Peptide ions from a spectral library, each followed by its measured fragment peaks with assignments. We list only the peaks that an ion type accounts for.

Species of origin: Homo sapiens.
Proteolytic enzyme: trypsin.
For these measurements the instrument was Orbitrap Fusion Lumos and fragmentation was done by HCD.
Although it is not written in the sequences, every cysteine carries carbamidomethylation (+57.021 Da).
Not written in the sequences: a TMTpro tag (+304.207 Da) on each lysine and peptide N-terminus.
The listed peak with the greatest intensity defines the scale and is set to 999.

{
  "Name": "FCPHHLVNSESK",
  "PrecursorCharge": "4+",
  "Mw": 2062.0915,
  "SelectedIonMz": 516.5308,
  "peak_list": [[110.0711, 254, "imm. H"], [184.0712, 27, "internal NS-H2O"], [189.0864, 41, "internal SE-CO"], [199.0707, 68, "internal SE-H2O"], [202.0818, 25, "internal NS"], [207.1235, 28, "internal PH-CO"], [217.0814, 44, "internal SE"], [223.1546, 46, "internal HL-CO"], [226.1630, 22, "y1²⁺"], [235.1185, 20, "internal PH"], [251.1497, 71, "internal HL"], [260.6743, 28, "y2-H2O²⁺"], [269.6793, 102, "y2²⁺"], [305.2139, 120, "whole tag"], [423.7160, 205, "b4²⁺"], [437.2307, 56, "b8³⁺"], [451.3199, 605, "y1"], [452.2829, 122, "b1"], [464.2609, 31, "internal HLVN"], [492.2454, 823, "b5²⁺"], [520.3412, 35, "y2-H2O"], [538.3521, 999, "y2"], [548.7875, 562, "b6²⁺"], [584.3239, 89, "a2"], [598.3217, 256, "b7²⁺"], [612.3135, 163, "b2"], [649.3840, 94, "y3-H2O"], [655.3433, 182, "b8²⁺"], [667.3947, 79, "y3"], [689.8539, 125, "b9-H2O²⁺"], [698.8593, 70, "b9²⁺"], [736.4153, 21, "y4-H2O"], [754.4263, 29, "y4"], [818.4307, 89, "a4"], [846.4250, 468, "b4"]]
}
How sure: almost certain

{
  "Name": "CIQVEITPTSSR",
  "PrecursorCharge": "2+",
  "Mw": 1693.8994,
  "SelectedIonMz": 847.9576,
  "peak_list": [[175.1184, 339, "y1"], [262.1503, 93, "y2"], [305.2138, 169, "whole tag"], [332.1557, 95, "y3-NH3"], [349.1823, 102, "y3"], [437.2500, 240, "a1"], [465.2450, 929, "b1"], [530.2562, 412, "y5-NH3"], [547.2828, 691, "y5"], [550.3346, 192, "a2"], [578.3290, 521, "b2"], [631.3036, 109, "y6-NH3"], [648.3303, 445, "y6"], [678.3935, 109, "a3"], [706.3873, 780, "b3"], [761.4141, 716, "y7"], [777.4597, 83, "a4"], [805.4560, 498, "b4"], [838.9510, 448, "precursor-H2O²⁺"], [890.4572, 672, "y8"], [906.5038, 73, "a5"], [934.4988, 999, "b5"], [989.5250, 624, "y9"], [1047.5823, 567, "b6"], [1099.5714, 125, "y10-H2O"], [1100.5571, 189, "y10-NH3"], [1117.5835, 703, "y10"], [1130.6204, 85, "b7-H2O"], [1148.6305, 533, "b7"], [1230.6688, 852, "y11"]]
}
How sure: almost certain

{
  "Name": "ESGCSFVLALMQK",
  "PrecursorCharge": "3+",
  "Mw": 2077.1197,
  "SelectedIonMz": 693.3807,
  "peak_list": [[120.0806, 705, "imm. F"], [260.1058, 58, "internal MQ"], [305.2145, 59, "whole tag"], [355.7125, 55, "y3²⁺"], [434.2567, 90, "b1"], [451.3195, 730, "y1"], [561.3679, 63, "y2-H2O"], [562.3517, 233, "y2-NH3"], [578.3093, 94, "b3"], [579.3781, 732, "y2"], [710.4184, 681, "y3"], [738.3400, 218, "b4"], [807.3618, 626, "b5-H2O"], [823.5021, 344, "y4"], [825.3724, 485, "b5"], [894.5388, 165, "y5"], [944.4426, 150, "a6"], [954.4294, 133, "b6-H2O"], [972.4402, 999, "b6"], [1007.6216, 130, "y6"], [1071.5082, 705, "b7"], [1184.5945, 160, "b8"], [1255.6276, 158, "b9"]]
}
How sure: almost certain

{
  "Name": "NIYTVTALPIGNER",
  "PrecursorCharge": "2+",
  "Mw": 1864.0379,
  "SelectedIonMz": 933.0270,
  "peak_list": [[175.1186, 342, "y1"], [305.2144, 205, "whole tag"], [391.2622, 173, "a1"], [419.2577, 999, "b1"], [475.2252, 168, "y4"], [504.3466, 324, "a2"], [532.3414, 643, "b2"], [668.3354, 302, "y6-NH3"], [685.3621, 812, "y6"], [695.4050, 531, "b3"], [778.4404, 148, "b4-H2O"], [796.4521, 325, "b4"], [877.5104, 135, "b5-H2O"], [895.5217, 328, "b5"], [924.0229, 180, "precursor-H2O²⁺"], [924.5150, 408, "precursor-NH3²⁺"], [970.5305, 672, "y9"], [996.5679, 263, "b6"], [1049.5940, 278, "b7-H2O"], [1067.6046, 464, "b7"], [1069.5979, 337, "y10"], [1170.6464, 798, "y11"], [1180.6895, 442, "b8"], [1333.7096, 924, "y12"], [1446.7916, 512, "y13"]]
}
How sure: almost certain